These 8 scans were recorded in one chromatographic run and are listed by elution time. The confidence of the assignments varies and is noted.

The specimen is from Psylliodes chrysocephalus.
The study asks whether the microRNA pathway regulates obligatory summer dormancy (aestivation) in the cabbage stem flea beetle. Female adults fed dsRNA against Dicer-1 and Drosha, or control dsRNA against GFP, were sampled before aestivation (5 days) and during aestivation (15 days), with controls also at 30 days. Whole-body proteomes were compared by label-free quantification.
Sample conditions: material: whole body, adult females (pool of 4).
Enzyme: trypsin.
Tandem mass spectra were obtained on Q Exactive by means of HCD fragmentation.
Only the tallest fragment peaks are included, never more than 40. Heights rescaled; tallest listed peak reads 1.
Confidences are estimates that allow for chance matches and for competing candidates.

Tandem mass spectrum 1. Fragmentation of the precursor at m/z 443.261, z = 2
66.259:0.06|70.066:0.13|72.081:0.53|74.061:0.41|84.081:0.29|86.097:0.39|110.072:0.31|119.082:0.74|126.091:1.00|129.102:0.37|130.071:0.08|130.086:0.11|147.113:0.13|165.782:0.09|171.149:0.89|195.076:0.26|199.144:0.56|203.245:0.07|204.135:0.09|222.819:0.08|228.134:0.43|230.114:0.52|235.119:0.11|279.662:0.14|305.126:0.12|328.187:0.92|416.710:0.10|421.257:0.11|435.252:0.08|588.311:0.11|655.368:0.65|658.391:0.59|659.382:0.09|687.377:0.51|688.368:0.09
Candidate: unidentified

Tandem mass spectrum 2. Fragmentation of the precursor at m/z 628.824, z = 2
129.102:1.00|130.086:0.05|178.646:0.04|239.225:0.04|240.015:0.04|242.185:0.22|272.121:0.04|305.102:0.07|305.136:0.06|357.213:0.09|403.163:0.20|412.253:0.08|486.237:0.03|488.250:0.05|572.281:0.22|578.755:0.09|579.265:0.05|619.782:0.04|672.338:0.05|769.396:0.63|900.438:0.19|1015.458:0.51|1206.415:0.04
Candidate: LKDMPTNANPR (0.90)
Source protein: glutamate dehydrogenase [NAD(P)(+)] (PSYICH_LOCUS13718, A0A9P0D849)
Assignments: b2 = 242.185, b3 = 357.213, b4 = 488.250, y10 2+ = 572.281, y6 = 672.338, y7 = 769.396, y8 = 900.438, y9 = 1015.458

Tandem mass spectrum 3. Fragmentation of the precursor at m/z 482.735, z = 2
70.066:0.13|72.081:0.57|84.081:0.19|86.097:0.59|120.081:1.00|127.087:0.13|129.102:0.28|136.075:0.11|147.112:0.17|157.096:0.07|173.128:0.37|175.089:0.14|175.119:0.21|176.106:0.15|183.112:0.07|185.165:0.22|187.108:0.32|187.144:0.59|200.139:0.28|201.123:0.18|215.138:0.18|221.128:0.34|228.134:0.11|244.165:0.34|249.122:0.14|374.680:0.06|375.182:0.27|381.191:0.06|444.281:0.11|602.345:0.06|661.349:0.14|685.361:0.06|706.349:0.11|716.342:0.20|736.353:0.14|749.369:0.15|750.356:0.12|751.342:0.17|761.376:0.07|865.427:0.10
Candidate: FTDVEEPK (0.30)
Assignments: Imm-P = 70.066, Imm-V = 72.081, Imm-K-NH3 = 84.081, Imm-F = 120.081, y1-H2O = 129.102, y1 = 147.112, a2 = 221.128, y2 = 244.165, b2 = 249.122, y6 = 716.342

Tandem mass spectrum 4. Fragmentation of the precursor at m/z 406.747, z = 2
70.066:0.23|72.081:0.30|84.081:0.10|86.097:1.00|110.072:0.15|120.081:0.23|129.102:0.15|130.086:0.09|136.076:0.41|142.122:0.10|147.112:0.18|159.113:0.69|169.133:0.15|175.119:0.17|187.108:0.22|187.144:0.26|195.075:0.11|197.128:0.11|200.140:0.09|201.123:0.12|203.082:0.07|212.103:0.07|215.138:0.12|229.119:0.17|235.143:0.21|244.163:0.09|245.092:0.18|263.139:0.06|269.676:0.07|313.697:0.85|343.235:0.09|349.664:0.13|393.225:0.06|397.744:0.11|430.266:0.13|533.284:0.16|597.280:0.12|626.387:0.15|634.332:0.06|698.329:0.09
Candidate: SVPVSPVK (0.70)
Assignments: Imm-P = 70.066, Imm-V = 72.081, Imm-K-NH3 = 84.081, y1-H2O = 129.102, y1-NH3 = 130.086, y1 = 147.112, a2 = 159.113, b2 = 187.108, y6 2+ = 313.697, y3 = 343.235, precursor-H2O 2+ = 397.744, y4 = 430.266, y6 = 626.387

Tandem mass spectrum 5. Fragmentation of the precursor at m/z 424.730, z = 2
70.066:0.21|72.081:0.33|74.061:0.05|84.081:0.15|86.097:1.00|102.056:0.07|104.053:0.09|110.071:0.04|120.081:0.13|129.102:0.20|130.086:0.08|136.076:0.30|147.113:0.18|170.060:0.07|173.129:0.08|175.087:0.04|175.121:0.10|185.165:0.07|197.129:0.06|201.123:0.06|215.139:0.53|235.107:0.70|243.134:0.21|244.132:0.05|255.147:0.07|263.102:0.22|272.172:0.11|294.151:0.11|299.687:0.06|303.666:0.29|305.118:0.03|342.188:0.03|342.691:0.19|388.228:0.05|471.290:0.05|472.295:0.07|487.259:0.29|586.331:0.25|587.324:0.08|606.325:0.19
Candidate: none found

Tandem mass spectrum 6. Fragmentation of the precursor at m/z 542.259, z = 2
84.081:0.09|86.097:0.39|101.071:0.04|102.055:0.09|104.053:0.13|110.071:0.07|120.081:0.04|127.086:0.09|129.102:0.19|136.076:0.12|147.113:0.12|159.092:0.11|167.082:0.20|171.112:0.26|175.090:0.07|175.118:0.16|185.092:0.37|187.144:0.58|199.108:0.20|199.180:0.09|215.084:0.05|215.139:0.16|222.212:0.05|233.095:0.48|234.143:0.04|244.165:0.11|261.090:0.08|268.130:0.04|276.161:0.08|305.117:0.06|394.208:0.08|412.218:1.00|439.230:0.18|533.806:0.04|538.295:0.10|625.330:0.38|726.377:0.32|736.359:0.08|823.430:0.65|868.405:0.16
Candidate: EMPTSVYTR (0.95)
Source protein: Basement membrane-specific heparan sulfate proteoglycan core protein (PSYICH_LOCUS13547, A0A9P0D2X8)
Assignments: a1 = 102.055, Imm-M = 104.053, Imm-Y = 136.076, internal PT-CO = 171.112, y1 = 175.118, internal PT = 199.108, a2 = 233.095, b2 = 261.090, y7 2+ = 412.218, y3 = 439.230, y4 = 538.295, y5 = 625.330, y6 = 726.377, y7 = 823.430

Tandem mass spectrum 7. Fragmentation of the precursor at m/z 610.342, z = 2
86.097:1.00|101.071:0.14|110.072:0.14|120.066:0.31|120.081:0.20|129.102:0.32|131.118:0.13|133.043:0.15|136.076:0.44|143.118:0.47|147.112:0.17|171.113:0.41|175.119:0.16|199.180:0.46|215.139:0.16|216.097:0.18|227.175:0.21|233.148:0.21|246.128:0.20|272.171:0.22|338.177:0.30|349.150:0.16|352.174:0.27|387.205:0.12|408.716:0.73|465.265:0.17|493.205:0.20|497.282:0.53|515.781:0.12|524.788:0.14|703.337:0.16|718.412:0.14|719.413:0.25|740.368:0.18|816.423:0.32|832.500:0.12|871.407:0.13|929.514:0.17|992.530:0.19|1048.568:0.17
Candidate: no peptide assigned

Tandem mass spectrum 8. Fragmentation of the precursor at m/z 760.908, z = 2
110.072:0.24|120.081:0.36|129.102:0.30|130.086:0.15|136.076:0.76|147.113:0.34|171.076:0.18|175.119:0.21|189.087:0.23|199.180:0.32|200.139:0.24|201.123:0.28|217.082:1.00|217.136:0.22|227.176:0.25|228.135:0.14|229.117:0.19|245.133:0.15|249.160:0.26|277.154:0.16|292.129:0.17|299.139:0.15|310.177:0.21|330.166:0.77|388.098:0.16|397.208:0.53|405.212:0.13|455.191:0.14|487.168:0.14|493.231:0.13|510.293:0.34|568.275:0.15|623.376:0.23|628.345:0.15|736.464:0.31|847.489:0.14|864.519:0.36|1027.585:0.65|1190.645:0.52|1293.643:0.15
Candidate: not identified